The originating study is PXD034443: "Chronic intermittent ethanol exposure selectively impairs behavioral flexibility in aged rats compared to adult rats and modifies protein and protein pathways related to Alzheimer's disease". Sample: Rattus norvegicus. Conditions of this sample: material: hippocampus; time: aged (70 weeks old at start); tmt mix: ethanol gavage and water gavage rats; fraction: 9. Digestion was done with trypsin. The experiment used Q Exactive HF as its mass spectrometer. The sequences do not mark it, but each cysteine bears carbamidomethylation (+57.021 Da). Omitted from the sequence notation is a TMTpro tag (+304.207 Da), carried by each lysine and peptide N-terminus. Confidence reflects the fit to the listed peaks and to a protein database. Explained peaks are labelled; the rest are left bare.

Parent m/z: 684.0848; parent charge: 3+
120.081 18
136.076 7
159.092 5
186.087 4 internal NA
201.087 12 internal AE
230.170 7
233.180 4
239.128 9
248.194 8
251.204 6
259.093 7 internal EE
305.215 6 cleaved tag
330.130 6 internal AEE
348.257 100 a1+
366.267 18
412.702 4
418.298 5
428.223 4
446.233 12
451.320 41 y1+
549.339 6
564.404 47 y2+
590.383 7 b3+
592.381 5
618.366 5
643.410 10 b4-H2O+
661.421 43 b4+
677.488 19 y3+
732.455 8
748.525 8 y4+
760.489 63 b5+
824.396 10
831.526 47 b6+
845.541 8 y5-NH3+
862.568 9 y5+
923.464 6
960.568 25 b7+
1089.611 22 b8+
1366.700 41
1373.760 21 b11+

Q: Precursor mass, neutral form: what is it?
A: In daltons, 2049.233, from (m/z − 1.00728) × 3.

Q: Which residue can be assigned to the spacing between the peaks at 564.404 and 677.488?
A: Between the peaks lies a gap of 113.084, matching leucine or isoleucine (L/I), for which the residue mass is 113.084.

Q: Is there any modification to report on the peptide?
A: No modifications to list.

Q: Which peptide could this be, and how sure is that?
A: ALTAVAEEVNAILK - 0.99